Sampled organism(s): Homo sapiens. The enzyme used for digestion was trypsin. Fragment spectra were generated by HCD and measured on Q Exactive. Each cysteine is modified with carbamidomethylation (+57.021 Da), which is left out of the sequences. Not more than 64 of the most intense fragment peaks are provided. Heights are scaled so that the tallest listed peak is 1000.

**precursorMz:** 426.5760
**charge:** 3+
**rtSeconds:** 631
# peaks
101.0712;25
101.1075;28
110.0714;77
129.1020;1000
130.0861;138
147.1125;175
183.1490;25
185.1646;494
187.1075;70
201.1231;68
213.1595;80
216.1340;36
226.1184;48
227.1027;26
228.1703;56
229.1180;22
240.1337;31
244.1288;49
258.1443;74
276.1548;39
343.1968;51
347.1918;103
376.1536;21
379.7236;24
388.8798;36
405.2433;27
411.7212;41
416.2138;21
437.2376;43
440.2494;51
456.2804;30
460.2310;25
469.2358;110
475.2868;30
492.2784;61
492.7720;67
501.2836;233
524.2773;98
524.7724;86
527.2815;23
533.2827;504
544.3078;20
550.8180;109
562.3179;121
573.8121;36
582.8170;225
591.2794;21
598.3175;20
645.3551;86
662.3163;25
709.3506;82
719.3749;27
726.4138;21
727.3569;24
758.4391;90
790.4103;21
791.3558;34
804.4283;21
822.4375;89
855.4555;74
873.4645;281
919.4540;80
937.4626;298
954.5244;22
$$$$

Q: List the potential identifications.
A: IVKDLM(+15.99)SKAEK
Confidence: confident, 99%

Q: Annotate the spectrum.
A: y1-H2O 129.1020 | y9++ 533.2827 | a2 185.1646 | y8 937.4626 | y8-CH4SO 873.4645 | y9-CH4SO++ 501.2836 | y10++ 582.8170 | y1 147.1125 | y1-NH3 130.0861 | y5 562.3179 | y8++ 469.2358 | y10-CH4SO++ 550.8180 | y3 347.1918 | y9-H2O++ 524.2773 | y7-CH4SO 758.4391 | y7 822.4375 | y6-CH4SO 645.3551 | y9-NH3++ 524.7724 | y6 709.3506 | b2 213.1595 | y8-H2O 919.4540 | y2-H2O 258.1443 | internal DL-CO 201.1231 | internal VK 228.1703 | internal VKD 343.1968 | internal KD 244.1288 | y8-CH4SO++ 437.2376 | y7++ 411.7212 | y2 276.1548 | internal SK 216.1340 | y10-H2O++ 573.8121 | y10+++ 388.8798 | b4 456.2804 | y4 475.2868 | imm. K 101.1075 | parent-CH4SO+++ 405.2433 | y8-H2O++ 460.2310 | y7-CH4SO++ 379.7236 | internal DL 229.1180 | y7-H2O 804.4283 | internal SKAE 416.2138 | internal DLM(+15.99) 376.1536 | y5-H2O 544.3078